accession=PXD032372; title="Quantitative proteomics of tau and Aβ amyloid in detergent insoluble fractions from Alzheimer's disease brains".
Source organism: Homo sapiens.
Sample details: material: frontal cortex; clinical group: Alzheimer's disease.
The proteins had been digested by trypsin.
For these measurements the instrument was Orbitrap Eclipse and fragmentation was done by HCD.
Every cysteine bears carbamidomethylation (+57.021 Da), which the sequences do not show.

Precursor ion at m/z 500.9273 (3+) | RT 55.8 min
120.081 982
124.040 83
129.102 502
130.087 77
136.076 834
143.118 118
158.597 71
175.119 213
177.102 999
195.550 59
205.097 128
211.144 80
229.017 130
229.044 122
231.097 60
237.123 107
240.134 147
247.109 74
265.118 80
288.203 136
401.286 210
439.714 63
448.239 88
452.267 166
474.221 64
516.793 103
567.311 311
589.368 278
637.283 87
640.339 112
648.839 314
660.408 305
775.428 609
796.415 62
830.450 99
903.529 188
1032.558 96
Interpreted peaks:
- 120.081: immonium F
- 136.076: immonium Y
- 175.119: y_1
- 177.102: a_2
- 205.097: b_2
- 231.097: internal TE
- 237.123: internal YT-CO
- 247.109: internal YT-H2O
- 265.118: internal YT
- 288.203: y_2
- 401.286: y_3
- 452.267: y_8++
- 474.221: internal TEKD
- 516.793: y_9++
- 567.311: y_10++
- 589.368: y_5
- 640.339: y_11-NH3++
- 648.839: y_11++
- 660.408: y_6
- 775.428: y_7
- 903.529: y_8
- 1032.558: y_9
Proposed peptides:
- GFYTEKDASTLIR (firm)
Monoisotopic mass: 1499.7620 Da; Mass error: -1.3 ppm; Matched intensity: 78%; Protein match: Calcium/calmodulin-dependent protein kinase type 1D (CAMK1D, Q8IU85); Protein's organism: Homo sapiens; Measured neutral mass: 1499.760 Da